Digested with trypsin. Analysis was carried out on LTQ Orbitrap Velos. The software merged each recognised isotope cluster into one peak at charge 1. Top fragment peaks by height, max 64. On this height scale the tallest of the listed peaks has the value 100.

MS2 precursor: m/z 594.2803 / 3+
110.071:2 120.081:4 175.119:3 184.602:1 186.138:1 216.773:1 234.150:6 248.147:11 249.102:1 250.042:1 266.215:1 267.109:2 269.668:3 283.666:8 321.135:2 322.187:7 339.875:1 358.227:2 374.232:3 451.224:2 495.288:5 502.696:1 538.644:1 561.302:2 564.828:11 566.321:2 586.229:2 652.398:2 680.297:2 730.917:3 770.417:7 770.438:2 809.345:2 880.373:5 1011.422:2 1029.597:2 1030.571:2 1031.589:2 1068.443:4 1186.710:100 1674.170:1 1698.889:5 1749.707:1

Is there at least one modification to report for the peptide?
Affirmative: a TMT 6/10/11-plex tag on the N-terminus.

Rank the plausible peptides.
[TMT6plex]-QHAFGMAENEDFR
Confidence: 0.99

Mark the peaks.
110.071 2 imm. H
120.081 4 imm. F
175.119 3 y1
184.602 1 none
186.138 1 none
216.773 1 none
234.150 6 none
248.147 11 b2^2+
249.102 1 none
250.042 1 none
266.215 1 none
267.109 2 none
269.668 3 none
283.666 8 b3^2+
321.135 2 none
322.187 7 y2
339.875 1 none
358.227 2 b1
374.232 3 none
451.224 2 b6^2+
495.288 5 b2
502.696 1 none
538.644 1 none
561.302 2 none
564.828 11 none
566.321 2 b3
586.229 2 none
652.398 2 none
680.297 2 y5
730.917 3 none
770.417 7 b5
770.438 2 none
809.345 2 y6
880.373 5 y7
1011.422 2 y8
1029.597 2 none
1030.571 2 none
1031.589 2 none
1068.443 4 y9
1186.710 100 none
1674.170 1 none
1698.889 5 none
1749.707 1 none